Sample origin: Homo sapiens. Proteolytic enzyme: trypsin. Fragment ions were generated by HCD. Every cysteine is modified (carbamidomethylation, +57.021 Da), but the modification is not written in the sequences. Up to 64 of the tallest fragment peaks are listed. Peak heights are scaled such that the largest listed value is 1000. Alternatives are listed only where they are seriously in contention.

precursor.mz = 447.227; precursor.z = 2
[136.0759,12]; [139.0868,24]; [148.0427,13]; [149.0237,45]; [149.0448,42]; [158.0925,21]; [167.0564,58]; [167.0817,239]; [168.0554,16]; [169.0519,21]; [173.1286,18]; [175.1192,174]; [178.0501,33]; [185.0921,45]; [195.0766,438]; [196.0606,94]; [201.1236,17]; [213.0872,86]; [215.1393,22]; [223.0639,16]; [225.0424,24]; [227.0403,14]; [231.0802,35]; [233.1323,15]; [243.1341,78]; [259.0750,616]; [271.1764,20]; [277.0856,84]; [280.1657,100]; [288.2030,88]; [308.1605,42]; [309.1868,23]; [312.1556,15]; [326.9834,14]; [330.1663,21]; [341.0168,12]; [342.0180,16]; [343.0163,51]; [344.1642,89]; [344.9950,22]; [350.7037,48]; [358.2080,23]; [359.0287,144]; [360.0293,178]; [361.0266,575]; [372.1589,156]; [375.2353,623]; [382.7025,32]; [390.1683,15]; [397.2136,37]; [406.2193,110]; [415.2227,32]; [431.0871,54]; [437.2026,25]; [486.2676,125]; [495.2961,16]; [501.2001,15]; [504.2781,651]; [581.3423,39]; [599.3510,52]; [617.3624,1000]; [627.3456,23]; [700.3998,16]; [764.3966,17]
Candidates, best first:
1. EM[Oxidation]LESIR | 99%
Modified residues: oxidation on M2 | Monoisotopic mass: 892.4324 Da | Intensity explained: 60% | Order not fixed by the main ion series: none
Marked peaks:
[136.0759,12] (unknown); [139.0868,24] (unknown); [148.0427,13] (unknown); [149.0237,45] (unknown); [149.0448,42] (unknown); [158.0925,21] (y1-NH3); [167.0564,58] (unknown); [167.0817,239] (unknown); [168.0554,16] (unknown); [169.0519,21] (unknown); [173.1286,18] (internal-SI-CO); [175.1192,174] (y1); [178.0501,33] (unknown); [185.0921,45] (unknown); [195.0766,438] (unknown); [196.0606,94] (unknown); [201.1236,17] (internal-SI); [213.0872,86] (b2-CH4SO); [215.1393,22] (internal-LE-CO); [223.0639,16] (unknown); [225.0424,24] (unknown); [227.0403,14] (unknown); [231.0802,35] (unknown); [233.1323,15] (unknown); [243.1341,78] (internal-LE); [259.0750,616] (b2-H2O); [271.1764,20] (y2-NH3); [277.0856,84] (b2); [280.1657,100] (unknown); [288.2030,88] (y2); [308.1605,42] (unknown); [309.1868,23] (y5(2+)); [312.1556,15] (internal-LES-H2O); [326.9834,14] (unknown); [330.1663,21] (internal-LES); [341.0168,12] (unknown); [342.0180,16] (unknown); [343.0163,51] (unknown); [344.1642,89] (unknown); [344.9950,22] (unknown); [350.7037,48] (y6-CH4SO(2+)); [358.2080,23] (y3-NH3); [359.0287,144] (unknown); [360.0293,178] (unknown); [361.0266,575] (unknown); [372.1589,156] (b3-H2O); [375.2353,623] (y3); [382.7025,32] (y6(2+)); [390.1683,15] (b3); [397.2136,37] (unknown); [406.2193,110] (unknown); [415.2227,32] (precursor-CH4SO(2+)); [431.0871,54] (unknown); [437.2026,25] (unknown); [486.2676,125] (y4-H2O); [495.2961,16] (unknown); [501.2001,15] (b4-H2O); [504.2781,651] (y4); [581.3423,39] (unknown); [599.3510,52] (y5-H2O); [617.3624,1000] (y5); [627.3456,23] (unknown); [700.3998,16] (y6-CH4SO); [764.3966,17] (y6)